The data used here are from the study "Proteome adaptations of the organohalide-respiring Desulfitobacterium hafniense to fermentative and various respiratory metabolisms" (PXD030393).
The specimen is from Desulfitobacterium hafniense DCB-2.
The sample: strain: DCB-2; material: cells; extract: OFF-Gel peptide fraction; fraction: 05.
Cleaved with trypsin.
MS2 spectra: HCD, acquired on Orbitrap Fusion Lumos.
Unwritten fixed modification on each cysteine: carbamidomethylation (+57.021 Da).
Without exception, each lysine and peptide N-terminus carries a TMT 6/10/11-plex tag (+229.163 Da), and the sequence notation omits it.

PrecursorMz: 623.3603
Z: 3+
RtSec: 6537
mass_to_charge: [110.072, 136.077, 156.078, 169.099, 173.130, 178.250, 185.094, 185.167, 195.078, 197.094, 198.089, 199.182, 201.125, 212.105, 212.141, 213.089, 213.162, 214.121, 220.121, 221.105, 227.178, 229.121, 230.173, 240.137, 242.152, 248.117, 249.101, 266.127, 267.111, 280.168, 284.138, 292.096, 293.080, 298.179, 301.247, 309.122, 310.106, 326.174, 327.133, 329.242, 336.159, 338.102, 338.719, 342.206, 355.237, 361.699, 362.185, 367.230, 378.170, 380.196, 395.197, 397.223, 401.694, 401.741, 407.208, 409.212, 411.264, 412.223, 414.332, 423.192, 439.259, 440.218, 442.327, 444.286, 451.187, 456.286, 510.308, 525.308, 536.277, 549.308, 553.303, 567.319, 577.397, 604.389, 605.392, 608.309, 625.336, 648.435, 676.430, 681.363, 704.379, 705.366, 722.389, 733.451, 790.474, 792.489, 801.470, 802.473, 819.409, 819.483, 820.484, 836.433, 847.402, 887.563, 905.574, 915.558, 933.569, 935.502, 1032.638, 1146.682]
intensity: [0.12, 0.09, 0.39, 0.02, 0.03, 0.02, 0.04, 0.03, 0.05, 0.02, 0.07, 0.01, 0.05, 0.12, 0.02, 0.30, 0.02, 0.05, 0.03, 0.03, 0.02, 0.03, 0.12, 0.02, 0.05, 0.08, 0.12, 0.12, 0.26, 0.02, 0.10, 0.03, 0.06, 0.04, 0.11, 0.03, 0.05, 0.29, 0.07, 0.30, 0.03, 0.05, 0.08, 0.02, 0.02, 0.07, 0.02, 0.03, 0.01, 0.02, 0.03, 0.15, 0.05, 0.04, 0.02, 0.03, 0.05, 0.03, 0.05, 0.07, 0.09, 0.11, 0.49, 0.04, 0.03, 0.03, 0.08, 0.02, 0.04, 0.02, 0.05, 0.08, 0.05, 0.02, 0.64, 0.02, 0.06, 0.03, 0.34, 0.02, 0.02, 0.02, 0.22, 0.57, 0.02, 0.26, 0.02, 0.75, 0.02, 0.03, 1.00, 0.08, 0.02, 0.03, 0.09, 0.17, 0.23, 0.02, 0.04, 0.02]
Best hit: VIYAGSLVNPDILQH (0.99)
Mods: only the fixed ones | Molecular formula: C83[13C]4H139N20[15N]O24 | Error: +9.9 ppm | Intensity explained: 84% | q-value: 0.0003 | Source protein: Precorrin-4 C11-methyltransferase (Dhaf_1298, B8G236) | Location: 39-53 | Organism: Desulfitobacterium hafniense | Precursor neutral mass: 1867.059 Da
Fragment ions:
156.078: y1
284.138: y2
397.223: y3
510.308: y4
625.336: y5
722.389: y6
361.699: y6++
836.433: y7
935.502: y8
329.242: b1
442.327: b2
605.392: b3
676.430: b4
733.451: b5
820.484: b6
933.569: b7
1032.638: b8
1146.682: b9
266.127: y2-H2O
267.111: y2-NH3
380.196: y3-NH3
608.309: y5-NH3
704.379: y6-H2O
705.366: y6-NH3
819.409: y7-NH3
802.473: b6-H2O
915.558: b7-H2O
301.247: a1
414.332: a2
577.397: a3
648.435: a4
792.489: a6
905.574: a7
173.130: internal-SL-CO
185.094: internal-PD-CO
185.167: internal-LV-CO
199.182: internal-IL-CO
201.125: internal-SL
212.105: internal-NP
213.089: internal-PD
213.162: internal-LV
214.121: internal-VN
227.178: internal-IL
229.121: internal-DI
242.152: internal-LQ
326.174: internal-PDI
327.133: internal-NPD
342.206: internal-DIL
355.237: internal-ILQ
439.259: internal-PDIL
440.218: internal-NPDI
567.319: internal-PDILQ
110.072: immonium H
136.077: immonium Y
230.173: intact tag